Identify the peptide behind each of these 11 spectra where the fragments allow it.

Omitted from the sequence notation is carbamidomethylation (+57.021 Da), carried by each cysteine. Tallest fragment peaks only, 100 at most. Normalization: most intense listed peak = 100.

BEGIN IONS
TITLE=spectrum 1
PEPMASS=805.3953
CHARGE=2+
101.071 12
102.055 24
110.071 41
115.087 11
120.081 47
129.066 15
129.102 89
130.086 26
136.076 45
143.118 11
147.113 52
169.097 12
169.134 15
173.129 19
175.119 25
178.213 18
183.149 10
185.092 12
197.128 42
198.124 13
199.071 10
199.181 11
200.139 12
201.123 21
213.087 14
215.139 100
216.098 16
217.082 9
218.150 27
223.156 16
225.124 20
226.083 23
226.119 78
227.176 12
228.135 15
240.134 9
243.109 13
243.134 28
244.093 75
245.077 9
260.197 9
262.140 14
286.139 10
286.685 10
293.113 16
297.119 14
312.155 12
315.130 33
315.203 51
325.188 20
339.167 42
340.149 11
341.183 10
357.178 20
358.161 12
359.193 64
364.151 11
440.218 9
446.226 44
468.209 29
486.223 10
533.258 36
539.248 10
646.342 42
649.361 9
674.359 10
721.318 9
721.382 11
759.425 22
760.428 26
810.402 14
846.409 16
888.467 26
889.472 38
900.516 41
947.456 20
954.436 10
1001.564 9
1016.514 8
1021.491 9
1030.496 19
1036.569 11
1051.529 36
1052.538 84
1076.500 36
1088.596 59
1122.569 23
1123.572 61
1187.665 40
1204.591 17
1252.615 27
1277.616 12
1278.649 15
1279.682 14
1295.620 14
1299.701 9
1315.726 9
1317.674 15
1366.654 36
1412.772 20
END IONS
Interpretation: unassigned

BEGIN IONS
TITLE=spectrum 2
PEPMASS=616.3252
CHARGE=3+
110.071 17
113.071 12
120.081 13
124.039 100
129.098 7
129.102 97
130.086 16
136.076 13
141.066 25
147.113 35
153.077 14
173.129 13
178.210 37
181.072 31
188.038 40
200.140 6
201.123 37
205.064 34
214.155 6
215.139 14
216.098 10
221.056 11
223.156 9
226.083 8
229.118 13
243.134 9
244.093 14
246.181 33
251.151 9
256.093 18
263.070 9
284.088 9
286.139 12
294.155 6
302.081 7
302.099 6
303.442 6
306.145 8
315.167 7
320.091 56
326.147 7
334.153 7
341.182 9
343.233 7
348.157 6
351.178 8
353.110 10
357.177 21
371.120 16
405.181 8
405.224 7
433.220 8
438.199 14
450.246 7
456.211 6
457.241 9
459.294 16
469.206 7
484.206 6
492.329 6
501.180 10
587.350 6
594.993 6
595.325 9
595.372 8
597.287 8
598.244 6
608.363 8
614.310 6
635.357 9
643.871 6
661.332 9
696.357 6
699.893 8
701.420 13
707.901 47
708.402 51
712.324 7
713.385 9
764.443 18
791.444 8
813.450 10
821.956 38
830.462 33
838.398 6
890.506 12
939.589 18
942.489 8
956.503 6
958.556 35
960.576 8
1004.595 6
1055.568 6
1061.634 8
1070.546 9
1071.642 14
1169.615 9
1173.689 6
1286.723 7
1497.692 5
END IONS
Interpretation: GM(+15.99)DIGANTLKEIENVVK
Match probability: 0.99
Other possibilities: none in contention
Backbone bonds with an ion: 12 of 16
Peak assignments: 129.102 -> y1-H2O; 130.086 -> y1-NH3; 141.066 -> b2-CH4SO; 147.113 -> y1; 173.129 -> y3++; 205.064 -> b2; 246.181 -> y2; 256.093 -> b3-CH4SO; 286.139 -> DIG internal; 302.081 -> b3-H2O; 320.091 -> b3; 343.233 -> TLK internal; 357.177 -> IEN internal; 459.294 -> y4; 594.993 -> precursor-CH4SO+++; 595.325 -> precursor-CH4SO+++ M+1; 635.357 -> y11-NH3++; 643.871 -> y11++; 701.420 -> y6; 707.901 -> y13++; 708.402 -> y13++ M+1; 712.324 -> b8-CH4SO; 764.443 -> y14++; 821.956 -> y15++; 830.462 -> y7; 958.556 -> y8; 1071.642 -> y9; 1286.723 -> y11

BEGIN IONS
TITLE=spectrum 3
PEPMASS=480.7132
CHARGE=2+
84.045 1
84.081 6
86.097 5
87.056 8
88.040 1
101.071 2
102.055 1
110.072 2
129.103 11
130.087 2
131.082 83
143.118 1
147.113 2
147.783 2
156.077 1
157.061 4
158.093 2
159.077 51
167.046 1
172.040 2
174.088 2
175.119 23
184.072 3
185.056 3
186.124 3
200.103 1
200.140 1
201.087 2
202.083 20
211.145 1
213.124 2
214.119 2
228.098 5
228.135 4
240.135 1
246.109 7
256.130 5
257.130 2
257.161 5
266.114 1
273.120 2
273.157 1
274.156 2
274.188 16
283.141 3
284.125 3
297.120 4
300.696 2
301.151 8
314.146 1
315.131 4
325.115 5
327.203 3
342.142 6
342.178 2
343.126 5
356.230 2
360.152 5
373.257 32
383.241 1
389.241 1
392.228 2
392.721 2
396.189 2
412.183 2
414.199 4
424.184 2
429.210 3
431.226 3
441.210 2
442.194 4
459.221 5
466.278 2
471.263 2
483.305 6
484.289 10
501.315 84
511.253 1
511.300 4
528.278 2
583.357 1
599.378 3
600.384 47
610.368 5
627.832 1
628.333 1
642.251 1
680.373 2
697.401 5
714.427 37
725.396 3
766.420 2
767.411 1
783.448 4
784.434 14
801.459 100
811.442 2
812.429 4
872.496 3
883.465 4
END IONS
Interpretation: AS(+79.97)N(+0.98)FSVVR
Match probability: 0.50
Other possibilities: ASN(+0.98)FS(+79.97)VVR (0.35)
The site of the modification is ambiguous.
Peak assignments, assuming the first: 158.093 -> y1-NH3; 175.119 -> y1; 257.161 -> y2-NH3; 274.188 -> y2; 356.230 -> y3-NH3; 373.257 -> y3

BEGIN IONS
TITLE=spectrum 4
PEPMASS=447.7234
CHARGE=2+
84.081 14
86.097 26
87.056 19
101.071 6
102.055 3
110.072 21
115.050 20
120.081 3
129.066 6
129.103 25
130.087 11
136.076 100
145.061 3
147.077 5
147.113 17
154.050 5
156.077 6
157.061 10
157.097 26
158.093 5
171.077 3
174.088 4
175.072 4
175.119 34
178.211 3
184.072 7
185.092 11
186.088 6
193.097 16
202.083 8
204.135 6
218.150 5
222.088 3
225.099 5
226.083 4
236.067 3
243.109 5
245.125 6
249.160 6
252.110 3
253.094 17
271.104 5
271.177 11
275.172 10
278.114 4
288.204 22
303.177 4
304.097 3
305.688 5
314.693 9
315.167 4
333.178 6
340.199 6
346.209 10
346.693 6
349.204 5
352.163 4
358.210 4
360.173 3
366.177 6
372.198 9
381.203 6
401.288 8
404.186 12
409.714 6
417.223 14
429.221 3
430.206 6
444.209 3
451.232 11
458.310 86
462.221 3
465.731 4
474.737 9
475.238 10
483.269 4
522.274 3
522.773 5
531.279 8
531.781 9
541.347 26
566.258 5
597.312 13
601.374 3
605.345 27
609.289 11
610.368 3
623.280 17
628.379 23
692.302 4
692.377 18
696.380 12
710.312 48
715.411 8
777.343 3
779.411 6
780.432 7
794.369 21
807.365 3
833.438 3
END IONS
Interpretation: (+42.01)-NIS(+79.97)GLLR
Match probability: 0.99
Other possibilities: none in contention
Backbone bonds with an ion: 5 of 6
Peak assignments: 86.097 -> immonium L/I; 87.056 -> immonium N; 129.066 -> a1; 157.061 -> b1; 158.093 -> y1-NH3; 175.119 -> y1; 271.177 -> y2-NH3; 288.204 -> y2; 401.288 -> y3; 458.310 -> y4

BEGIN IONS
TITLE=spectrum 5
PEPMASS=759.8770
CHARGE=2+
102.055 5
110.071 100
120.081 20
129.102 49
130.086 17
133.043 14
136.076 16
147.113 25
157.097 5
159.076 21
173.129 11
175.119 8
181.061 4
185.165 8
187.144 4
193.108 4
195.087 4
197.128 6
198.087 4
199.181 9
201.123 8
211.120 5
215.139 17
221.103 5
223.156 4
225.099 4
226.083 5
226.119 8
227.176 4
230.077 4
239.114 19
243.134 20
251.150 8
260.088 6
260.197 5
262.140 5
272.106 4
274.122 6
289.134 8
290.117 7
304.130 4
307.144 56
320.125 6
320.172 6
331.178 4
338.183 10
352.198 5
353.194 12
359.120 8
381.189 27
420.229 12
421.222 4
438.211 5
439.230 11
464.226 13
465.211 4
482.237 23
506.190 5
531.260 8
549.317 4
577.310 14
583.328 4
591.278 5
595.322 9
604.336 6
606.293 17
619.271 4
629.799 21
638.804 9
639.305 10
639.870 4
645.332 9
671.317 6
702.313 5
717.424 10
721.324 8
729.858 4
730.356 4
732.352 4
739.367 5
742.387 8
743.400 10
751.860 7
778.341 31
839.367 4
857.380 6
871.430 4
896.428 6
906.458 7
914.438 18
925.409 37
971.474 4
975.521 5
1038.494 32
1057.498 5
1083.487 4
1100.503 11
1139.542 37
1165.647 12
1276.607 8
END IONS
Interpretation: unknown

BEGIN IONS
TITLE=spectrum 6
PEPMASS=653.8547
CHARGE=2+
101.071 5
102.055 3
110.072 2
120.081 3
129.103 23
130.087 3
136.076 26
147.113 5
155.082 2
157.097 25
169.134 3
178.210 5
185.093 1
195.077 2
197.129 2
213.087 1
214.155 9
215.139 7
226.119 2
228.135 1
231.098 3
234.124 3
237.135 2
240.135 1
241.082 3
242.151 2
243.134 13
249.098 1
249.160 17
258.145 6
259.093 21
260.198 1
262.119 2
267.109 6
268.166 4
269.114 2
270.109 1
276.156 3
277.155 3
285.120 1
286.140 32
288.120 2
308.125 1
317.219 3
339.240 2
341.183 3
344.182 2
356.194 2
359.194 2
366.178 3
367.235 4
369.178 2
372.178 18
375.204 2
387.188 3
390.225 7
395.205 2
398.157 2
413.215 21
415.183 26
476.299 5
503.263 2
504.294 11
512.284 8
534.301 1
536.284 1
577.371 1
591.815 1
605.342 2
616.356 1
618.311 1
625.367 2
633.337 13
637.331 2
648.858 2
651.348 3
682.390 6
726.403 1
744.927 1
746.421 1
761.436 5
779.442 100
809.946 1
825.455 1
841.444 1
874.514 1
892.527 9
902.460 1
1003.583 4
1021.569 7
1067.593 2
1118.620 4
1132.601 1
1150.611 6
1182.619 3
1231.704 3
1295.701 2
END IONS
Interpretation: (+42.01)-LEEIPGIVHEK with an M+1 precursor
Match probability: 0.90
Other possibilities: none in contention
Backbone bonds with an ion: 10 of 10
Peak assignments: 102.055 -> immonium E; 110.072 -> immonium H; 129.103 -> y1-H2O; 130.087 -> y1-NH3; 147.113 -> y1; 258.145 -> y2-H2O; 268.166 -> IPG internal; 276.156 -> y2; 366.178 -> VHE internal; 367.235 -> PGIV internal; 372.178 -> EEI internal; 390.225 -> y7++; 395.205 -> y3-H2O; 413.215 -> y3; 504.294 -> PGIVH internal; 512.284 -> y4; 625.367 -> y5; 633.337 -> PGIVHE internal; 682.390 -> y6; 761.436 -> y7-H2O; 779.442 -> y7; 874.514 -> y8-H2O; 892.527 -> y8; 1021.569 -> y9; 1132.601 -> y10-H2O; 1150.611 -> y10

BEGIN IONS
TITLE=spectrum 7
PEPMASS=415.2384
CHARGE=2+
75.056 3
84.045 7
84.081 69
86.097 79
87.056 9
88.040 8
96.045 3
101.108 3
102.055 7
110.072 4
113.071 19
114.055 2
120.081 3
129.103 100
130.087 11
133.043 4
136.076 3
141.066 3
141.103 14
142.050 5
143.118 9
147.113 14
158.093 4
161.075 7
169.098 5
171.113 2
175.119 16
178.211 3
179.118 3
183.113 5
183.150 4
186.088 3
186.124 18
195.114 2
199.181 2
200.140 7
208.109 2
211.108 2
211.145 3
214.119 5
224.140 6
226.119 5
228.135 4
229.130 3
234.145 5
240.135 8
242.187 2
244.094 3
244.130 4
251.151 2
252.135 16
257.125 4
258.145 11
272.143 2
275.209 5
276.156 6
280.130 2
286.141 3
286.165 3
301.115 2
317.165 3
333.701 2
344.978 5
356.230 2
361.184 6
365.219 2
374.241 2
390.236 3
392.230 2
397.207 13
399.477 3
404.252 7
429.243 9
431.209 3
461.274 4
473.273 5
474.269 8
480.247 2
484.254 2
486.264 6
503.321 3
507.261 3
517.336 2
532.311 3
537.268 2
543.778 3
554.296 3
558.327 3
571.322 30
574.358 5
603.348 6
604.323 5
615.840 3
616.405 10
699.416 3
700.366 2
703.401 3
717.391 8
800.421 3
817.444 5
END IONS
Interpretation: KELN(+0.98)PAR with an M+1 precursor
Match probability: 0.90
Other possibilities: none in contention
Backbone bonds with an ion: 3 of 6
Peak assignments: 84.045 -> immonium E-H2O; 84.081 -> immonium K-NH3; 86.097 -> immonium L/I; 101.108 -> a1; 102.055 -> immonium E; 158.093 -> y1-NH3; 175.119 -> y1; 229.130 -> y2-NH3; 240.135 -> b2-H2O; 258.145 -> b2; 286.165 -> y5++; 397.207 -> LN(+0.98)PA internal; 554.296 -> y5-NH3; 571.322 -> y5; 700.366 -> y6

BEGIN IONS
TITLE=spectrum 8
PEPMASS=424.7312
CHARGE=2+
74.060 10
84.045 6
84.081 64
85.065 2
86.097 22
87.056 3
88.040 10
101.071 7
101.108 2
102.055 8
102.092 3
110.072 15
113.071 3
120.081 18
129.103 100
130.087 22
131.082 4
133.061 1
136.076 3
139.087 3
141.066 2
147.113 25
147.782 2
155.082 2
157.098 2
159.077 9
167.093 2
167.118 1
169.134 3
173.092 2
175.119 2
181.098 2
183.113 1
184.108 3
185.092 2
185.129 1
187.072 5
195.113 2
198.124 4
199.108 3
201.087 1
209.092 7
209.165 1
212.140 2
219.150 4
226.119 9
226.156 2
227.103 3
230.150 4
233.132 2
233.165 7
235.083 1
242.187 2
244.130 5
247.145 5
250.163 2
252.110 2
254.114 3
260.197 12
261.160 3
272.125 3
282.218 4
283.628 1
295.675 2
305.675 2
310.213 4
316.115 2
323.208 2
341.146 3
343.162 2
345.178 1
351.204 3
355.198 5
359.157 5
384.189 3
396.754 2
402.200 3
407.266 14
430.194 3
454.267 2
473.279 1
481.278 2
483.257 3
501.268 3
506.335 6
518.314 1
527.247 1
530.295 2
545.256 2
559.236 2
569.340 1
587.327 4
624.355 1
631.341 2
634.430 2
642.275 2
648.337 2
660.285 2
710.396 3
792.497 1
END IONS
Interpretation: unidentified

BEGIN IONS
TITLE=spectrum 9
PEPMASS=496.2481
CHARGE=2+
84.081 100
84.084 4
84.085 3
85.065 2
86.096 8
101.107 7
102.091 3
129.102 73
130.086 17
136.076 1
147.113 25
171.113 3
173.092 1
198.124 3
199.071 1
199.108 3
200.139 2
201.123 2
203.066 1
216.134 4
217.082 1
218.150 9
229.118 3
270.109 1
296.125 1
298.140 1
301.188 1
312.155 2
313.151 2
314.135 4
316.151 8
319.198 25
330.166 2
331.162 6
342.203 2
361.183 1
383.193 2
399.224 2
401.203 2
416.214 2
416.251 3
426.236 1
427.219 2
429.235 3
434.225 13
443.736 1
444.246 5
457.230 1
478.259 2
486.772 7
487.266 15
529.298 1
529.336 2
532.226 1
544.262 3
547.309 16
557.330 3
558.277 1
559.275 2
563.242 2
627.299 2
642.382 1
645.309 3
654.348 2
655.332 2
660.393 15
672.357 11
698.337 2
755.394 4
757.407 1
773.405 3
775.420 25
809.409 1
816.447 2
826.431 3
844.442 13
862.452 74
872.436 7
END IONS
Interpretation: unidentified

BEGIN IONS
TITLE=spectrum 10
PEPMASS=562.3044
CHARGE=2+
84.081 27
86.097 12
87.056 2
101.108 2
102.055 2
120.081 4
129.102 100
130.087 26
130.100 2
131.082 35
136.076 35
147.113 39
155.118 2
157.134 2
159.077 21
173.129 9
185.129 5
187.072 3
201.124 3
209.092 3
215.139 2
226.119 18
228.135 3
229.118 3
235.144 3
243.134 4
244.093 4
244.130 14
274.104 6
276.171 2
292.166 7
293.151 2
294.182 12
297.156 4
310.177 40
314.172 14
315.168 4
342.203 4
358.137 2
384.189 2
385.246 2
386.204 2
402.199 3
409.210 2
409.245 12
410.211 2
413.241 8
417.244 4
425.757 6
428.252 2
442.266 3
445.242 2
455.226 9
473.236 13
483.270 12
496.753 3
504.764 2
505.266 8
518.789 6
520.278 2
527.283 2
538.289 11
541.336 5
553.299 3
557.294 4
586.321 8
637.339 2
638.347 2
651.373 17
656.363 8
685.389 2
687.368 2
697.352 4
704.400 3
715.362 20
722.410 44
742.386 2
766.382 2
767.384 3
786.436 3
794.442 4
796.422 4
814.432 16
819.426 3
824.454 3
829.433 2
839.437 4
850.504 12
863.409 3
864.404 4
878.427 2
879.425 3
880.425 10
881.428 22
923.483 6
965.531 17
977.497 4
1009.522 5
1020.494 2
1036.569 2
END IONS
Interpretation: EKTNLN(+0.98)LYK
Match probability: 0.99
Other possibilities: none in contention
Backbone bonds with an ion: 4 of 8
Peak assignments: 84.081 -> immonium K-NH3; 86.097 -> immonium L/I; 87.056 -> immonium N; 101.108 -> immonium K; 102.055 -> a1; 129.102 -> y1-H2O; 130.087 -> y1-NH3; 136.076 -> immonium Y; 147.113 -> y1; 292.166 -> y2-H2O; 293.151 -> y2-NH3; 310.177 -> y2; 342.203 -> LN(+0.98)L internal; 445.242 -> a4; 455.226 -> b4-H2O; 473.236 -> b4; 505.266 -> LN(+0.98)LY internal; 520.278 -> y4-H2O; 538.289 -> y4; 553.299 -> precursor-H2O++; 586.321 -> b5; 651.373 -> y5; 786.436 -> a7; 796.422 -> b7-H2O; 814.432 -> b7; 977.497 -> b8

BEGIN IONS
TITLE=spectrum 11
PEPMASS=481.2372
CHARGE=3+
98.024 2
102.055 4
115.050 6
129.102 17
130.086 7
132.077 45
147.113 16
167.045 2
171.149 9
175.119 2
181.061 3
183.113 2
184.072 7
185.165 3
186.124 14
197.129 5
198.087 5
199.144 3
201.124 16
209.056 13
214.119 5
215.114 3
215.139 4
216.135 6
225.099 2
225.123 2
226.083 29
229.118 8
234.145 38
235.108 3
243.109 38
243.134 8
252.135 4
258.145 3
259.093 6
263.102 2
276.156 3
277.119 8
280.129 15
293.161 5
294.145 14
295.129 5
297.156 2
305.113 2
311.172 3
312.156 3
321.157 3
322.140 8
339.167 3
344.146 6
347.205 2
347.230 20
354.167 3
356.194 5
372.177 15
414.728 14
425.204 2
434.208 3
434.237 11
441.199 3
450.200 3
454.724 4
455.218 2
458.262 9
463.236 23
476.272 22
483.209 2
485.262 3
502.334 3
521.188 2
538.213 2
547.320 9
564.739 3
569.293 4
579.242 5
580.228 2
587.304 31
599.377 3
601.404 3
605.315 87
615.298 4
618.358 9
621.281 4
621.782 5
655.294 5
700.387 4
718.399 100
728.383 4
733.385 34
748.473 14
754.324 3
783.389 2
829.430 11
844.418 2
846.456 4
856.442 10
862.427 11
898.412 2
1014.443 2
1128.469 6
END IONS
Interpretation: ELIS(+79.97)KNAEELSK with an M+1 precursor
Match probability: 0.90
Other possibilities: none in contention
Backbone bonds with an ion: 6 of 11
Peak assignments: 102.055 -> a1; 129.102 -> y1-H2O; 130.086 -> y1-NH3; 147.113 -> y1; 215.139 -> a2; 216.135 -> y2-H2O; 225.123 -> b2-H2O; 234.145 -> y2; 243.134 -> b2; 347.230 -> y3; 354.167 -> EEL-H2O internal; 372.177 -> EEL internal; 434.237 -> b8-H3PO4++; 458.262 -> y4-H2O; 476.272 -> y4; 587.304 -> y5-H2O; 605.315 -> y5

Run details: The biological material was derived from Borreliella burgdorferi. Proteome resource for common Borrelia burgdorferi isolates, built from total proteome, secretome and membrane proteome datasets of laboratory and infective isolates grown under different conditions. These runs cover B31 in stationary phase, surface-biotinylated membrane proteome of B31-5A4, and a high pH fractionated total proteome of B31-5A4.